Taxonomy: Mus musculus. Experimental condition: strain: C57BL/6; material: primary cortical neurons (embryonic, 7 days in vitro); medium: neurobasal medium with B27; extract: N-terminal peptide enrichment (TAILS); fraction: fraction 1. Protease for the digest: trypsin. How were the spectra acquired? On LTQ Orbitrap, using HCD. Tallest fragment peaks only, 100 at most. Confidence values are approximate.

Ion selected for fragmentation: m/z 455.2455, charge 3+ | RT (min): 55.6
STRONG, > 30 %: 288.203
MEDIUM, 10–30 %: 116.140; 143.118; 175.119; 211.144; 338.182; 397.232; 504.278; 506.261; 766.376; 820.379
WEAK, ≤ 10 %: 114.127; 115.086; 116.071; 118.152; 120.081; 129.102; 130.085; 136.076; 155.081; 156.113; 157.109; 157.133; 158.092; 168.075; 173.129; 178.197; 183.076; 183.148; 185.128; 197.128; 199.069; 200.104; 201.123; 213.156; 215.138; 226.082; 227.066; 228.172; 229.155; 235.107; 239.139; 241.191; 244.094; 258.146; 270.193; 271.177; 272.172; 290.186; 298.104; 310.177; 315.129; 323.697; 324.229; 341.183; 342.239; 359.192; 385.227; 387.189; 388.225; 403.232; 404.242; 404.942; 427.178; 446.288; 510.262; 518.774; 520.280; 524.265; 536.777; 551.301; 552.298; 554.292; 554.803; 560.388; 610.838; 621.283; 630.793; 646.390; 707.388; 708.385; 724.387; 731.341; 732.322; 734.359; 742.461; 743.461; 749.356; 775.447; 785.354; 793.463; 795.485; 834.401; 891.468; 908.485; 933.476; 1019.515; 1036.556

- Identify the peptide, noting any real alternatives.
  E[+14.0157]IAQDFK[+14.0157]TDLR
Match confidence: 90%

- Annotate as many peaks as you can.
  {"y1": 175.119, "y2": 288.203, "y3": 403.232, "y4": 504.278, "y5": 646.390, "y5 2+": 323.697, "y6": 793.463, "y6 2+": 397.232, "y7": 908.485, "y8": 1036.556, "y8 2+": 518.774, "y9 2+": 554.292, "y10 2+": 610.838, "y1-H2O": 157.109, "y1-NH3": 158.092, "y2-H2O": 270.193, "y2-NH3": 271.177, "y3-H2O": 385.227, "y6-H2O": 775.447, "y6-H2O 2+": 388.225, "y7-NH3": 891.468, "y8-NH3": 1019.515, "y8-NH3 2+": 510.262, "b2-H2O": 239.139, "b3-H2O": 310.177, "a1": 116.071, "a2": 229.155, "IA-CO internal": 157.133, "IA internal": 185.128, "AQ internal": 200.104, "QD internal": 244.094, "FK[+14.0157] internal": 290.186, "AQD internal": 315.129, "K[+14.0157]TD-H2O internal": 341.183, "K[+14.0157]TD internal": 359.192, "DFK[+14.0157]T internal": 506.261, "immonium F": 120.081}

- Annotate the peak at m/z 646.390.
  m/z 646.390 is labelled y5, which refers to the last 5 residues (KTDLR), charge 1+.

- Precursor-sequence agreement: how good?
  Theoretical m/z = 455.2454, thus error = +0.2 ppm.

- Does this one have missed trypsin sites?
  None were missed.

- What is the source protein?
  Histone H3.3 (H3-3a, P84244), residues 74 to 84 (shared; other genes: 8).